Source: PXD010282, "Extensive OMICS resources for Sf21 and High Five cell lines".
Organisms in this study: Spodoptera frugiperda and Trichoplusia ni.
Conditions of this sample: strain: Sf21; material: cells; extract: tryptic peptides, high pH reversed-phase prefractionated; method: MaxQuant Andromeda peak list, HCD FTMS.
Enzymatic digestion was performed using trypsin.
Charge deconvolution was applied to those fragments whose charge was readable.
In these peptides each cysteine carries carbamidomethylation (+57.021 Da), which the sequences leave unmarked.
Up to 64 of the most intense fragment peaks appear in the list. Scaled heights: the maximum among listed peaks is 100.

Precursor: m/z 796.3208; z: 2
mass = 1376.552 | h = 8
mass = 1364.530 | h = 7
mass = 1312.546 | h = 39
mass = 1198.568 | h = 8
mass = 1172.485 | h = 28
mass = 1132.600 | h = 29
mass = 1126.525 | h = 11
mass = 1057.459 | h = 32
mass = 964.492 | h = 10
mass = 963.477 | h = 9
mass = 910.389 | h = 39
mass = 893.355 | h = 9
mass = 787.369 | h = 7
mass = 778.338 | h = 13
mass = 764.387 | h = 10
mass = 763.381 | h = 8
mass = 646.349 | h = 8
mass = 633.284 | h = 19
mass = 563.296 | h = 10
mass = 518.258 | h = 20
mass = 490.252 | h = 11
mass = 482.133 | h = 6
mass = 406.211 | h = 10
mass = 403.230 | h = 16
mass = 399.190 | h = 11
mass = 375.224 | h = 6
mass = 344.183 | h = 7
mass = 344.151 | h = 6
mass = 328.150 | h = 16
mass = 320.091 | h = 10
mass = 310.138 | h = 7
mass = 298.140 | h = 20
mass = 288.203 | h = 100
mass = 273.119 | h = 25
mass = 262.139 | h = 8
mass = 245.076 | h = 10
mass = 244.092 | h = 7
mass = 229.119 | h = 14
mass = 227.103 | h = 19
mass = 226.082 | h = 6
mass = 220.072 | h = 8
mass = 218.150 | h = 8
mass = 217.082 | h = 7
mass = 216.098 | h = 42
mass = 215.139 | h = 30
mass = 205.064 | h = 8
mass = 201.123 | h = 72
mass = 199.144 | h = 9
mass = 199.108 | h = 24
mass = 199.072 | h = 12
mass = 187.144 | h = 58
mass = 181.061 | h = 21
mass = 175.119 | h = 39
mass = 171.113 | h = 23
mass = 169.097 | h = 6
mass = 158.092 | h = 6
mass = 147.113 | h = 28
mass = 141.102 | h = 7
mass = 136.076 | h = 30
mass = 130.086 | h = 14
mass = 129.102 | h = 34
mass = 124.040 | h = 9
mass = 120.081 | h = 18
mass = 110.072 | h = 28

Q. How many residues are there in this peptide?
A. Peptide length = 13 residues.

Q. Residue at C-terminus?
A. R = arginine.

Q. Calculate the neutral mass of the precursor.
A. First m/z − 1.00728, then × 2: 1590.627 Da.

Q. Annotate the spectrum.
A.
ion	m/z
y1	175.119
y2	288.203
y3	403.230
y4	518.258
y5	633.284
y7	910.389
y8	1057.459
y9	1172.485
y11	1376.552
b2	216.098
b3	273.119
y1-NH3	158.092
y6-H2O	778.338
y11-CH4SO	1312.546
b2-NH3	199.072
internal GM[Oxidation]D	320.091
immonium F	120.081
immonium Y	136.076

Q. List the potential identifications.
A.
1) SQGM[Oxidation]DFNYDDDLR, 99%

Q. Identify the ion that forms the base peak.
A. m/z 288.203 is y2: the last 2 residues (LR), charge 1+.

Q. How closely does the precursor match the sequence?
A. Since the calculated m/z is 796.3201, the error works out to +0.9 ppm.

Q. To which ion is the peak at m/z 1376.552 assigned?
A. m/z 1376.552 is assigned as y11, that is, the last 11 residues (GMDFNYDDDLR), charge 1+.

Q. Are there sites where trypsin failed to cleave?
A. No, none.